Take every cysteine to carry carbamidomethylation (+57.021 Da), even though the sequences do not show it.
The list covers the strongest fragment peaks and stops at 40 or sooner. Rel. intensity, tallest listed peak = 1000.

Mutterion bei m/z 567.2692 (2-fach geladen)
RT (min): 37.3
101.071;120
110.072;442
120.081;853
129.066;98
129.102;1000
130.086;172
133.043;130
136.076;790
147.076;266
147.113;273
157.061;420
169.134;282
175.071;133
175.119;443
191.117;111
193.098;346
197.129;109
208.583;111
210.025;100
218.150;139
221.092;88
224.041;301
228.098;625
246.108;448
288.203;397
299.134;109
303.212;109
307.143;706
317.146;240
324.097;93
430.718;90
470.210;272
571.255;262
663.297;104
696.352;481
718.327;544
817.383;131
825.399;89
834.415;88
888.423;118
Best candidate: SSAAVFTYCK (confident)
Formula: C50H76N12O16S | Theoretical neutral mass: 1132.5223 Da | Error: +1.4 ppm | Bonds covered: 8 of 9 | Source protein: SH3 domain-containing YSC84-like protein 1 (SH3YL1, Q96HL8) | Taxon: Homo sapiens | Precursor neutral mass: 1132.524 Da
Peak identities: 120.081 imm. F, 129.102 y1-H2O, 130.086 y1-NH3, 133.043 imm. C(cam), 136.076 imm. Y, 147.076 a2, 147.113 y1, 157.061 b2-H2O, 175.071 b2, 228.098 b3-H2O, 246.108 b3, 299.134 b4-H2O, 307.143 y2, 317.146 b4, 470.210 y3, 571.255 y4, 718.327 y5, 817.383 y6, 888.423 y7

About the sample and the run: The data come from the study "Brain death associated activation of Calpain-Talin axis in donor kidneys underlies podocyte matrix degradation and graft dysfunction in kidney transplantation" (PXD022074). The analysed material came from Homo sapiens. Sample details: run type: fraction series; material: kidney cortex biopsy, pooled; fraction: gel slice 16. Digestion: trypsin. Acquisition was done on Q Exactive HF.